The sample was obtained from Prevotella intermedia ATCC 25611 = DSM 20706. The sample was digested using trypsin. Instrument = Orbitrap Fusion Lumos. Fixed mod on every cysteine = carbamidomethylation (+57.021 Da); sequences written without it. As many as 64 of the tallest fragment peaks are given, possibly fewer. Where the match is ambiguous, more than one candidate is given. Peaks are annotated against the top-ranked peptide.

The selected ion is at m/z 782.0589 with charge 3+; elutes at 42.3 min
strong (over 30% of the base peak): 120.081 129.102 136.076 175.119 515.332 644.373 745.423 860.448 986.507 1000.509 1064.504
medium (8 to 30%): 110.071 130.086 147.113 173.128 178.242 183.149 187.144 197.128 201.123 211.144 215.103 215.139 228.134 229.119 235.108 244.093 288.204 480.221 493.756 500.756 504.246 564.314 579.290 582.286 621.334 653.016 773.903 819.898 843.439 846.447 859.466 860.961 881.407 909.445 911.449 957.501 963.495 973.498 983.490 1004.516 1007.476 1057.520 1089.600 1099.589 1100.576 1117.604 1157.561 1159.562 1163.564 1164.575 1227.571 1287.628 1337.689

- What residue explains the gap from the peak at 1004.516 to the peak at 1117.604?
  The match is leucine or isoleucine (L/I): gap 113.088, residue mass 113.084.

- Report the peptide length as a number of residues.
  A total of 22 residues.

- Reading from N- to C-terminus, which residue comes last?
  Arginine [R].

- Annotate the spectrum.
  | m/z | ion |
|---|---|
| 175.119 | y1 +R |
| 288.204 | y2 +I |
| 515.332 | y5 +GGL |
| 644.373 | y6 +E |
| 745.423 | y7 +T |
| 860.448 | y8 +N[+0.9840] |
| 1007.476 | y9 +M[+15.9949] |
| 504.246 | y9²⁺ |
| 1064.504 | y10 +G |
| 1227.571 | y11 +Y |
| 215.103 | b2 +VD |
| 564.314 | b5 +VLH |
| 621.334 | b6 +G |
| 846.447 | b8 +PQ |
| 1004.516 | b10 +GT |
| 1117.604 | b11 +L |
| 1337.689 | b13 +YG |
| 1000.509 | y10-CH4SO |
| 1163.564 | y11-CH4SO |
| 986.507 | b10-H2O |
| 493.756 | b10-H2O²⁺ |
| 1099.589 | b11-H2O |
| 1100.576 | b11-NH3 |
| 1089.600 | a11 |
| 187.144 | internal-TL-CO |
| 197.128 | internal-TL-H2O |
| 215.139 | internal-TL |
| 228.134 | internal-GGL |
| 244.093 | internal-EGG |
| 110.071 | Imm-H |
| 136.076 | Imm-Y |
| 1164.575 | y11-CH4SO isotope |

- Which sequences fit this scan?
  VDVLHGPQGTLYGM[+15.9949]N[+0.9840]TEGGLIR, near certain, 99%

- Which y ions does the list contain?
  y1, y2, y5, y6, y7, y8, y9, y10 and y11.

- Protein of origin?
  TonB-dependent receptor (CLI71_08010, A0A2A6EEY0), residues 137 to 158 (not unique: other genes encoding it, 13).

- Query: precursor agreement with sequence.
  The calculated m/z is 782.0582, so the error is +0.8 ppm.

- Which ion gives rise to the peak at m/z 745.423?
  The peak at m/z 745.423 is the ion y7, which here means the last 7 residues (TEGGLIR), charge 1+.